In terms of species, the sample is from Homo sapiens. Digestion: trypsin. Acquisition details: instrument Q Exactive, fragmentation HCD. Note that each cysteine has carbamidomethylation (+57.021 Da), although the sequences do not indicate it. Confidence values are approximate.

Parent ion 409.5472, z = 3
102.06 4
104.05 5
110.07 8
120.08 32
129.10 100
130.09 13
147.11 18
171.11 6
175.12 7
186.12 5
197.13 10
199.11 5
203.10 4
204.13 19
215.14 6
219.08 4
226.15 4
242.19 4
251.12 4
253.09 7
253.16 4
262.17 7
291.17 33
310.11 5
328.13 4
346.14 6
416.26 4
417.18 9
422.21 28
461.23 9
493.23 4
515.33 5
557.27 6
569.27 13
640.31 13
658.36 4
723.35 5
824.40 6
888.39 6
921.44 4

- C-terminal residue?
  K = lysine.

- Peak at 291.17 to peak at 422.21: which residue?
  They sit 131.04 apart, and that matches methionine (M) (residue mass 131.04).

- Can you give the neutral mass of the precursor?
  From (m/z − 1.00728) × 3 we get 1225.620 Da.

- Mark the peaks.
  y1 (147.11), y2 (204.13), y3 (291.17), y4 (422.21), y5 (569.27), y6 (640.31), y8 (888.39), y9^2 (493.23), y10^2 (557.27), b2 (242.19), b6 (658.36), y1-H2O (129.10), y1-NH3 (130.09), y2-H2O (186.12), y7-CH4SO (723.35), y8-CH4SO (824.40), y9-CH4SO (921.44), y9-CH4SO^2 (461.23), int PT-CO (171.11), int PT (199.11), int M(+15.99)A (219.08), int KP (226.15), int PTM(+15.99)-H2O (328.13), int PTM(+15.99) (346.14), int PTM(+15.99)A (417.18), imm. M (104.05), imm. F (120.08)

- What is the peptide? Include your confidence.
  LKPTM(+15.99)AFMSGK - high

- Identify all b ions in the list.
  b2 and b6.

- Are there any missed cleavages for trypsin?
  No.